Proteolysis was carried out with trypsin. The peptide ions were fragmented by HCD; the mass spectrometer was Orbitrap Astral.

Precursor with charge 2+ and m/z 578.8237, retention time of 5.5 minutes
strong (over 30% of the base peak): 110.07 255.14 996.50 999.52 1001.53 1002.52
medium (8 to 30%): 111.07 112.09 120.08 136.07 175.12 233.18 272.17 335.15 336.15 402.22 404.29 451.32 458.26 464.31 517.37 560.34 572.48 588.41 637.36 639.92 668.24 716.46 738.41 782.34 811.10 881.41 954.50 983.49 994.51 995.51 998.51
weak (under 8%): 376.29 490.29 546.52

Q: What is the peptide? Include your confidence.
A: (tmtpro)-ANFTFPR
Conf.: very strong, 98%
Lower-ranked matches: none found

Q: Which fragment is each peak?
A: 255.14 y2-NH3, 175.12 y1, 120.08 imm F, 112.09 imm R-NH3, 738.41 b4, 637.36 b3, 402.22 y3-NH3, 272.17 y2, 490.29 b2

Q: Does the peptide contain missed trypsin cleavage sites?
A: Count: 0.

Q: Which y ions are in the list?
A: y1 and y2.

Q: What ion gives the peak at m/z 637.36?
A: It is b3 at m/z 637.36: the first 3 residues (ANF), charge 1+.

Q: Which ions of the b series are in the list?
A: b2, b3 and b4.